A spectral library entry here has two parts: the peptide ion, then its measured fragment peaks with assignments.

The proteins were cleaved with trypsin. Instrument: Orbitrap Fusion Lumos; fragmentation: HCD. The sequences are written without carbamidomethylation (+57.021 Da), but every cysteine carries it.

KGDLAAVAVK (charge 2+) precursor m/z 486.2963
{129.101, 0.934} = y(1)-H2O
{130.085, 0.561} = y(1)-NH3
{147.112, 0.829} = y(1)
{228.169, 0.092} = y(2)-H2O
{242.149, 0.137} = internal-AAV
{246.180, 0.483} = y(2)
{284.122, 0.141} = b(3)-NH3
{286.138, 0.093} = internal-GDL
{301.149, 0.212} = b(3)
{313.185, 0.190} = internal-AAVA
{317.216, 0.425} = y(3)
{357.175, 0.218} = internal-GDLA
{371.190, 0.120} = internal-DLAA
{386.238, 0.109}
{400.217, 0.096}
{416.284, 0.239} = y(4)
{428.211, 0.349}
{441.190, 0.101}
{457.275, 0.098}
{477.782, 0.290} = precursor-NH3^2+
{499.248, 0.158}
{527.280, 0.261}
{528.312, 0.110} = a(6)
{539.280, 0.220} = b(6)-NH3
{556.306, 0.621} = b(6)
{558.358, 0.352} = y(6)
{598.316, 0.243}
{610.352, 0.102}
{627.339, 0.092}
{627.382, 0.105} = a(7)
{638.349, 0.163} = b(7)-NH3
{655.374, 0.870} = b(7)
{671.441, 0.211} = y(7)
{698.416, 0.160} = a(8)
{708.402, 0.100} = b(8)-H2O
{709.386, 0.139} = b(8)-NH3
{726.411, 1.000} = b(8)
{786.468, 0.172} = y(8)
{825.478, 0.152} = b(9)
{843.489, 0.875} = y(9)
Match confidence: 0.99

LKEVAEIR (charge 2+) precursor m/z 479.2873
{110.070, 0.023}
{120.080, 0.024}
{129.101, 0.625}
{130.085, 0.028}
{133.042, 0.018}
{147.112, 0.031}
{158.091, 0.024} = y(1)-NH3
{173.127, 0.020}
{175.118, 0.101} = y(1)
{195.112, 0.024}
{225.158, 0.020} = b(2)-NH3
{240.133, 0.027}
{242.185, 0.093} = b(2)
{244.164, 0.037}
{283.109, 0.151}
{286.138, 0.040}
{288.201, 0.221} = y(2)
{371.226, 0.078} = b(3)
{390.177, 0.058}
{401.179, 0.019}
{413.170, 0.026}
{414.233, 0.028} = y(7)-NH3^2+
{417.243, 0.029} = y(3)
{418.239, 0.028}
{421.673, 0.021}
{422.175, 0.070}
{422.745, 0.204} = y(7)^2+
{488.280, 0.158} = y(4)
{517.253, 0.039}
{531.284, 0.018}
{587.347, 0.345} = y(5)
{628.284, 0.021}
{646.292, 0.075}
{698.378, 0.072} = y(6)-H2O
{711.272, 0.052}
{716.389, 1.000} = y(6)
{779.341, 0.023}
{783.350, 0.020}
{796.360, 0.020}
{844.484, 0.059} = y(7)
Match confidence: 0.99

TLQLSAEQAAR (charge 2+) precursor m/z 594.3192
{136.075, 0.105}
{175.118, 0.035} = y(1)
{187.143, 0.388} = a(2)
{192.101, 0.041}
{213.086, 0.041}
{214.154, 0.054} = internal-LQ-CO
{215.138, 0.100} = b(2)
{237.122, 1.000}
{237.133, 0.042}
{241.081, 0.038}
{242.149, 0.073} = internal-LQ
{249.158, 0.059}
{265.117, 0.283}
{310.113, 0.038}
{312.154, 0.039}
{317.191, 0.033} = y(3)
{343.196, 0.146} = b(3)
{424.155, 0.059}
{445.249, 0.083} = y(4)
{478.249, 0.212} = y(9)-H2O^2+
{495.228, 0.034}
{509.245, 0.042}
{523.223, 0.151}
{537.239, 0.082}
{574.292, 0.096} = y(5)
{608.313, 0.045}
{624.271, 0.028}
{636.307, 0.129}
{645.328, 0.139} = y(6)
{695.271, 0.072}
{732.359, 0.547} = y(7)
{737.354, 0.041}
{792.288, 0.035}
{809.312, 0.180}
{845.442, 0.468} = y(8)
{849.405, 0.061}
{905.374, 0.039}
{922.396, 0.283}
{956.476, 0.085} = y(9)-NH3
{973.500, 0.347} = y(9)
Match confidence: 0.99

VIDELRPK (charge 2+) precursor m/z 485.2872
{129.101, 0.031} = y(1)-H2O
{136.075, 0.034}
{147.112, 0.012} = y(1)
{175.118, 0.014}
{181.600, 0.013}
{185.164, 0.511} = a(2)
{213.159, 0.075} = b(2)
{217.080, 0.012} = internal-DE-CO
{226.154, 0.019} = y(2)-H2O
{229.117, 0.022} = internal-ID
{244.164, 0.057} = y(2)
{245.076, 0.025} = internal-DE
{249.158, 0.024}
{253.164, 0.025}
{274.120, 0.012}
{328.185, 0.025} = b(3)
{358.159, 0.016} = internal-IDE
{373.217, 0.015}
{379.212, 0.017} = y(6)^2+
{385.255, 0.019}
{399.231, 0.016} = internal-ELR
{400.265, 0.042} = y(3)
{435.753, 0.045} = y(7)^2+
{513.348, 0.173} = y(4)
{514.259, 0.090} = internal-DELR
{514.298, 0.015}
{529.307, 0.035}
{624.380, 0.020} = y(5)-H2O
{629.322, 0.104}
{642.390, 0.206} = y(5)
{726.409, 0.018} = b(6)
{739.407, 0.031} = y(6)-H2O
{740.391, 0.062} = y(6)-NH3
{742.406, 0.020}
{757.416, 1.000} = y(6)
{767.396, 0.013}
{803.370, 0.013}
{853.477, 0.013} = y(7)-NH3
{870.499, 0.200} = y(7)
{880.491, 0.012}
Match confidence: 0.99

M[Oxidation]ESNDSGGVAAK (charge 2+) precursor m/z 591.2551
{109.782, 0.069}
{113.665, 0.059}
{129.101, 0.147} = y(1)-H2O
{147.112, 0.208} = y(1)
{153.722, 0.067}
{172.086, 0.074}
{184.773, 0.071}
{185.091, 0.275}
{191.591, 0.084}
{195.075, 0.136}
{213.086, 0.141} = b(2)-CH4SO
{218.148, 0.397} = y(2)
{249.089, 0.580} = a(2)
{259.073, 0.381} = b(2)-H2O
{277.083, 0.592} = b(2)
{287.725, 0.076}
{289.185, 0.700} = y(3)
{291.366, 0.081}
{388.253, 0.124} = y(4)
{445.273, 0.123} = y(5)
{502.294, 0.451} = y(6)
{522.730, 0.255}
{550.750, 0.094}
{559.256, 0.220} = precursor-CH4SO^2+
{589.326, 0.619} = y(7)
{677.413, 0.105}
{688.285, 0.126}
{704.352, 0.367} = y(8)
{773.575, 0.101}
{818.393, 0.797} = y(9)
{905.426, 1.000} = y(10)
{1016.456, 0.148} = y(11)-H2O
{1034.468, 0.128} = y(11)
{1044.448, 0.214}
Match confidence: 0.99